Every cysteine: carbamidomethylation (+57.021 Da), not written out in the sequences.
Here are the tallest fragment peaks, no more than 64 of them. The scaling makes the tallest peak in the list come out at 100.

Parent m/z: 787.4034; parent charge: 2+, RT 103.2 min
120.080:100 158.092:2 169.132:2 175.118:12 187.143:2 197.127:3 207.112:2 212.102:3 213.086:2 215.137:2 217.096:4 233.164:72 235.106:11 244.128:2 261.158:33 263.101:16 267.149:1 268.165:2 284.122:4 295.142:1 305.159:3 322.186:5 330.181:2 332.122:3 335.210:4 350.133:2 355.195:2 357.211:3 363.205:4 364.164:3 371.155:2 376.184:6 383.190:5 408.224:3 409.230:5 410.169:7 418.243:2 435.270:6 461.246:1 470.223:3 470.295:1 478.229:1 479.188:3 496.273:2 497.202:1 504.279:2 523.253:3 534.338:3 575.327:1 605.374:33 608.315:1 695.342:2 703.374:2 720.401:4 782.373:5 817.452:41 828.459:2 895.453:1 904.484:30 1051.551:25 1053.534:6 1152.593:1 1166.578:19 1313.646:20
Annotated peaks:
mz,ion
120.080,immonium F
158.092,y1-NH3
175.118,y1
207.112,int. FS-CO
213.086,int. PD
217.096,int. FS-H2O
233.164,a2
235.106,int. FS
261.158,b2
263.101,int. FD
284.122,int. PDA
305.159,y2-NH3
322.186,y2
332.122,int. DFS-H2O
350.133,int. DFS
371.155,int. SPDA
376.184,int. LFD
383.190,int. PDAV
408.224,b3
409.230,y7++
410.169,int. FDF
418.243,y3-NH3
435.270,y3
496.273,int. PDAVI
497.202,int. FDFS
523.253,b4
534.338,y4
605.374,y5
703.374,y6-NH3
720.401,y6
817.452,y7
904.484,y8
1051.551,y9
1166.578,y10
1313.646,y11
Proposed peptides:
1. FLFDFSPDAVIFR	0.99
Modifications: none
Chemical formula: C78H108N16O19
Explained intensity: 88%
Backbone bonds with an ion: 11 of 12
Protein: CRISPR-associated protein Cas7/Cst2/DevR (devR, A0A0K2GBH8)
Position in protein: 218-230
Species: Nitrospira moscoviensis
Residues the ladder does not order: F1-L2

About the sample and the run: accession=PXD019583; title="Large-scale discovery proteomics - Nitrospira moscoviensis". Source species: Nitrospira moscoviensis. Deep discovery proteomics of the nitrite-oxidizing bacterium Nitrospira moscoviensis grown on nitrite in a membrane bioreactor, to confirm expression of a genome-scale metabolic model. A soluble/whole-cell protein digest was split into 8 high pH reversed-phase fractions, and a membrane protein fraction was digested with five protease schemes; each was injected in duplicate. Experimental condition: run type: fraction series; strain: M-1; genome: NZ_CP011801.1; material: cells; medium: NOB mineral salts medium with nitrite; setting: membrane bioreactor, steady state; extract: soluble protein fraction, high pH reversed-phase fractionated; fraction: high pH fraction 8. Proteins were subjected to digestion with trypsin. The instrument in this experiment was Q Exactive.